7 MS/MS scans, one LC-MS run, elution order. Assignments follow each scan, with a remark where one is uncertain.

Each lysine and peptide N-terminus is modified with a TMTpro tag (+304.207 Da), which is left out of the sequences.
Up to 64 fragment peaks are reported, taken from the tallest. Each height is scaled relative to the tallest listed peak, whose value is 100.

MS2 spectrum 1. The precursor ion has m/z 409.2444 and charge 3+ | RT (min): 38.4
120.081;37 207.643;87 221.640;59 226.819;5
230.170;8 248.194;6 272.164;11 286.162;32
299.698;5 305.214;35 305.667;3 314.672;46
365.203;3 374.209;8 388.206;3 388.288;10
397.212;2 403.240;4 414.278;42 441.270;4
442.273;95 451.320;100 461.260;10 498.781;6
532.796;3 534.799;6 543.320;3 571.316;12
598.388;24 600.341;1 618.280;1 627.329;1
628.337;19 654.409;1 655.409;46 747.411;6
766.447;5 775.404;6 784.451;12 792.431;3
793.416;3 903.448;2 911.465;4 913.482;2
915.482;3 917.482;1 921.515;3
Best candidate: no reliable match

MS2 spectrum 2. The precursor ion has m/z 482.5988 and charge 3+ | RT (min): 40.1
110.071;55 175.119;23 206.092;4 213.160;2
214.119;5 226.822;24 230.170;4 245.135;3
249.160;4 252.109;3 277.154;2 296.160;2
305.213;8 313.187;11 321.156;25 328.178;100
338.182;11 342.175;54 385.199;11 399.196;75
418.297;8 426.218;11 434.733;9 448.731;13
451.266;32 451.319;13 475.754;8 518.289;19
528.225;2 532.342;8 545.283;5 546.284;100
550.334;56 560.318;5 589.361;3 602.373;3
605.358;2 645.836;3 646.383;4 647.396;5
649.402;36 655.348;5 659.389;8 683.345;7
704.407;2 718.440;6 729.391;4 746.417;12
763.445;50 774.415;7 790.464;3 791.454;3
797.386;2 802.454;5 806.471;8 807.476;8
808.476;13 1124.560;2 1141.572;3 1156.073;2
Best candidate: SN[-17.0265]GHNVVIYR (prob. 70%)
Marked peaks:
- 175.119: y1
- 338.182: y2
- 451.266: y3
- 550.334: y4
- 649.402: y5
- 763.445: y6
- 546.284: b3
- 683.345: b4
- 342.175: b4^2+
- 797.386: b5
- 399.196: b5^2+
- 448.731: b6^2+
- 321.156: y2-17
- 746.417: y6-17
- 518.289: a3
- 655.348: a4
- 213.160: internal VI
- 214.119: internal NV
- 249.160: internal IY-28
- 252.109: internal HN
- 277.154: internal IY
- 313.187: internal NVV
- 110.071: immonium H
- 305.213: tag ion

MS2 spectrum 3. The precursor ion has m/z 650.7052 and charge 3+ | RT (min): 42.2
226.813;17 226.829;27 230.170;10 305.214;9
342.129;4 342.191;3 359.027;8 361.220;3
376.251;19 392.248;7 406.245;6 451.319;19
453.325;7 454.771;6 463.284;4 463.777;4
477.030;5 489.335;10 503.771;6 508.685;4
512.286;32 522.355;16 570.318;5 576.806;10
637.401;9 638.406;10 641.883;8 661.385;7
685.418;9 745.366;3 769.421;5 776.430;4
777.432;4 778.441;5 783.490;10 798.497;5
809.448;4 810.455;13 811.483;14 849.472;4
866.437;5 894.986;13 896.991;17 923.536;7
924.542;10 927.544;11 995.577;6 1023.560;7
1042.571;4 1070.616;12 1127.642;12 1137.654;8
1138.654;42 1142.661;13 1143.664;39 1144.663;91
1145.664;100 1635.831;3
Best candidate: RVNHPN[+0.9840]ELYAK (prob. 99%)
Modifications: deamidation on N6
Precursor error: -2.2 ppm
Intensity explained: 22%
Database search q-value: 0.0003
Marked peaks:
- 451.319: y1
- 522.355: y2
- 685.418: y3
- 798.497: y4
- 927.544: y5
- 1042.571: y6
- 570.318: y7^2+
- 811.483: b4
- 406.245: b4^2+
- 454.771: b5^2+
- 1023.560: b6
- 512.286: b6^2+
- 576.806: b7^2+
- 503.771: b6-17^2+
- 783.490: a4
- 305.214: tag ion

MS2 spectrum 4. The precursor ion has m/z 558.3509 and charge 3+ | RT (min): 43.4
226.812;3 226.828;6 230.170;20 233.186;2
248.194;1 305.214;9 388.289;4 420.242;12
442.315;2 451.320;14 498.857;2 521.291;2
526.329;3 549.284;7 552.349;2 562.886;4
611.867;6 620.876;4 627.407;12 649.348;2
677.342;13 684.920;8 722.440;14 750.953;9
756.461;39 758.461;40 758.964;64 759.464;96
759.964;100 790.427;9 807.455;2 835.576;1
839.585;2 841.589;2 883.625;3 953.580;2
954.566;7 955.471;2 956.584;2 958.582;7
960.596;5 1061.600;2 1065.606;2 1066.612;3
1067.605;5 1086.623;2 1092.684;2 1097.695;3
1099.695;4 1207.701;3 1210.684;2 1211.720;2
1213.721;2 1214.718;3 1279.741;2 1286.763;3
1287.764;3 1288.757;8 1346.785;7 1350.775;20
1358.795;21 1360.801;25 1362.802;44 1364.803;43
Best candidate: N[+0.9840]EAGLKK (prob. 70%)
Marked peaks:
- 451.320: y1
- 883.625: y2
- 442.315: y2^2+
- 498.857: y3^2+
- 562.886: y5^2+
- 627.407: y6^2+
- 420.242: b1
- 549.284: b2
- 677.342: b4
- 790.427: b5
- 611.867: b6^2+
- 521.291: a2
- 649.348: a4
- 552.349: precursor-18^3+
- 305.214: tag ion

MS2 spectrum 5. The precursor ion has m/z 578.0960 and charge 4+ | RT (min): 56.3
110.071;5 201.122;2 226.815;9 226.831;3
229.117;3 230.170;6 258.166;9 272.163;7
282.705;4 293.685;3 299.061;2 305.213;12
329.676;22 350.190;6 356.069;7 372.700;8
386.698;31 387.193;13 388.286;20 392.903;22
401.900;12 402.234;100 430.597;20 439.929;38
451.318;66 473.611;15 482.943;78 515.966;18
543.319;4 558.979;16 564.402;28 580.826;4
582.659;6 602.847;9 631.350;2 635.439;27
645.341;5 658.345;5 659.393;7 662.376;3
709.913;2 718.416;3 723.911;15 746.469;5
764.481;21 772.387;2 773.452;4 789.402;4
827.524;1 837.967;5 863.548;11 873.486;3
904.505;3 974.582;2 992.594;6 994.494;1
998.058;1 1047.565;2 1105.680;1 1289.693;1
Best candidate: THDNKLQ[+0.9840]VEAIK (prob. 99%)
Modifications: deamidation on Q7
Precursor error: -1.0 ppm
Intensity explained: 76%
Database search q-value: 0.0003
Marked peaks:
- 451.318: y1
- 564.402: y2
- 282.705: y2^2+
- 635.439: y3
- 764.481: y4
- 863.548: y5
- 992.594: y6
- 1105.680: y7
- 543.319: b2
- 272.163: b2^2+
- 658.345: b3
- 329.676: b3^2+
- 772.387: b4
- 386.698: b4^2+
- 602.847: b5^2+
- 402.234: b5^3+
- 659.393: b6^2+
- 439.929: b6^3+
- 723.911: b7^2+
- 482.943: b7^3+
- 773.452: b8^2+
- 515.966: b8^3+
- 837.967: b9^2+
- 558.979: b9^3+
- 873.486: b10^2+
- 582.659: b10^3+
- 746.469: y4-18
- 974.582: y6-18
- 201.122: internal Q[+0.9840]V-28
- 229.117: internal Q[+0.9840]V
- 662.376: internal DNK
- 110.071: immonium H
- 305.213: tag ion

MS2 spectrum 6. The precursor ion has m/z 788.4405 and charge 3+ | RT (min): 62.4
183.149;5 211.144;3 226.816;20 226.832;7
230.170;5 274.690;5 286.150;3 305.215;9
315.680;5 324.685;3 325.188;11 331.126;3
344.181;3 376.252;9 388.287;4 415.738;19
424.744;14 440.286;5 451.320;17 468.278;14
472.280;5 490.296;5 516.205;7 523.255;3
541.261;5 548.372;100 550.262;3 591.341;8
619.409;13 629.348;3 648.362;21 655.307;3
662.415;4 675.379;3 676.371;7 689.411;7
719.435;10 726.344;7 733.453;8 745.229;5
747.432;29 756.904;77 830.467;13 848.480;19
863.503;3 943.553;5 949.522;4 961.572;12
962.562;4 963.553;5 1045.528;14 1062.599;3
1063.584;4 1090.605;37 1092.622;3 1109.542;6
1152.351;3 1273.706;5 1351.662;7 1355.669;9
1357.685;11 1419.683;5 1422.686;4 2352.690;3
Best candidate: ANTGVTLEPINSQ[+0.9840]NAPK (prob. 85%); else ANTGVTLEPIN[+0.9840]SQNAPK (prob. 10%)
The peaks do not settle the modification site.
Modifications: deamidation on Q13
Precursor error: +0.3 ppm
Intensity explained: 54%
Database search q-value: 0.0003
Marked peaks for the leading candidate:
- 451.320: y1
- 548.372: y2
- 274.690: y2^2+
- 619.409: y3
- 733.453: y4
- 949.522: y6
- 1273.706: y9
- 376.252: b1
- 490.296: b2
- 591.341: b3
- 648.362: b4
- 747.432: b5
- 848.480: b6
- 961.572: b7
- 1090.605: b8
- 472.280: b2-18
- 830.467: b6-18
- 943.553: b7-18
- 719.435: a5
- 183.149: internal PI-28
- 211.144: internal PI
- 325.188: internal PIN
- 331.126: internal NSQ[+0.9840]
- 344.181: internal TLE
- 541.261: internal PINSQ[+0.9840]
- 655.307: internal PINSQ[+0.9840]N
- 305.215: tag ion

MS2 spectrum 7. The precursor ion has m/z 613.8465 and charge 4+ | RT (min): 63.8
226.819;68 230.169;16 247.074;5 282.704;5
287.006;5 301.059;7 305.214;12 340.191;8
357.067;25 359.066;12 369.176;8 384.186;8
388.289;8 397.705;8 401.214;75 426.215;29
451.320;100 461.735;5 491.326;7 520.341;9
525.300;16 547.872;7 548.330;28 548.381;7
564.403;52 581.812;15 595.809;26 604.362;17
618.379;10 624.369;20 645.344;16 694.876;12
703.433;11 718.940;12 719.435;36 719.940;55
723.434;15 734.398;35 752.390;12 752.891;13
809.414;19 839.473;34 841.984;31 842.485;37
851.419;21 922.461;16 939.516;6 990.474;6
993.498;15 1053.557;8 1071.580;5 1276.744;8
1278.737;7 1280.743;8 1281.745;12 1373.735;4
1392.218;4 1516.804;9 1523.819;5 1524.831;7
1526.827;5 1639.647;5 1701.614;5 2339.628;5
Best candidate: GYVVTN[+0.9840]NHVVDNATVIK (prob. 90%); else GYVVTNN[+0.9840]HVVDNATVIK (prob. 5%)
The peaks do not settle the modification site.
Modifications: deamidation on N6
Precursor error: -2.0 ppm
Intensity explained: 30%
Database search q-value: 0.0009
Marked peaks for the leading candidate:
- 451.320: y1
- 564.403: y2
- 282.704: y2^2+
- 525.300: b2
- 624.369: b3
- 723.434: b4
- 939.516: b6
- 1053.557: b7
- 595.809: b8^2+
- 645.344: b9^2+
- 694.876: b10^2+
- 752.390: b11^2+
- 809.414: b12^2+
- 305.214: tag ion
- 752.891: b11^2+ isotope

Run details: Enzyme used for proteolysis: trypsin. The instrument was Orbitrap Fusion Lumos.